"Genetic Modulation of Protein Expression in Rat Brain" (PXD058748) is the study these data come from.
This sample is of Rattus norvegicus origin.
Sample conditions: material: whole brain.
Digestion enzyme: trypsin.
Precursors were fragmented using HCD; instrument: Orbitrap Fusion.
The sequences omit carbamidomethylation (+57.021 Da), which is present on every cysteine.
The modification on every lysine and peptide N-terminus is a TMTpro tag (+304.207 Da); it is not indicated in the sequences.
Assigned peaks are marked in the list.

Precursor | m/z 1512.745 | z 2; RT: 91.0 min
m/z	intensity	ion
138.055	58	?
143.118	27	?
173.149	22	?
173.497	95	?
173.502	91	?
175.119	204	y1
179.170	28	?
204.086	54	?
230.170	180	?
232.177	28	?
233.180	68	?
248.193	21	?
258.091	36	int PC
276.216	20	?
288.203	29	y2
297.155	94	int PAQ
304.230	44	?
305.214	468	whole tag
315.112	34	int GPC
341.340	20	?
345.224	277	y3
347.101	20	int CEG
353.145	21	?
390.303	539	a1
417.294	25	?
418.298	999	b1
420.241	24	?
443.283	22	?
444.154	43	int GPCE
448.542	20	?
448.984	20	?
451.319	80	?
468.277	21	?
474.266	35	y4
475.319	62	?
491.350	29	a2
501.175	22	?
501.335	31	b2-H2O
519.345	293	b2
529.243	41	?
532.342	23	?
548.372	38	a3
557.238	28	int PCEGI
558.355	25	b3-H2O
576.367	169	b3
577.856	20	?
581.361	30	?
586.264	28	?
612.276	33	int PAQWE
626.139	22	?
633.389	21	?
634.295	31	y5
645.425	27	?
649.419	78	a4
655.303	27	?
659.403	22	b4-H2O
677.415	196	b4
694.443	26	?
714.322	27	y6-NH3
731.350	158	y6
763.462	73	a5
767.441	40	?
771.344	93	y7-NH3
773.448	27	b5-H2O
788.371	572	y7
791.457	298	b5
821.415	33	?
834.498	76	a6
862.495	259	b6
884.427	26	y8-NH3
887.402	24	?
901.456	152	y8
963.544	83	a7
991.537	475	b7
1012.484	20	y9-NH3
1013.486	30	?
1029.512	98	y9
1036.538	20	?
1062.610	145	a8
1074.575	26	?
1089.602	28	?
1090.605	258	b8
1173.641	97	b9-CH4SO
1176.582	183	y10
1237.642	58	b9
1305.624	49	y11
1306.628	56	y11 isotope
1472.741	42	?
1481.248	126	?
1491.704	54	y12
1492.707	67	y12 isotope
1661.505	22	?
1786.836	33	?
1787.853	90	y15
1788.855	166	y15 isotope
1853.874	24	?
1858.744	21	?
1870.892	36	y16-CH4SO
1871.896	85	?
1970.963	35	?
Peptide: ITGTNAEVM(ox)PAQWEFQIGPCEGIR [secure, 99%]
Molecular formula: C126[13C]7H207N33[15N]2O41S2; Share of listed intensity explained: 79%; Cleavages seen: 21 of 23; Source protein: Glutamine synthetase (Glul, P09606); Order not fixed by the main ion series: P10-Q12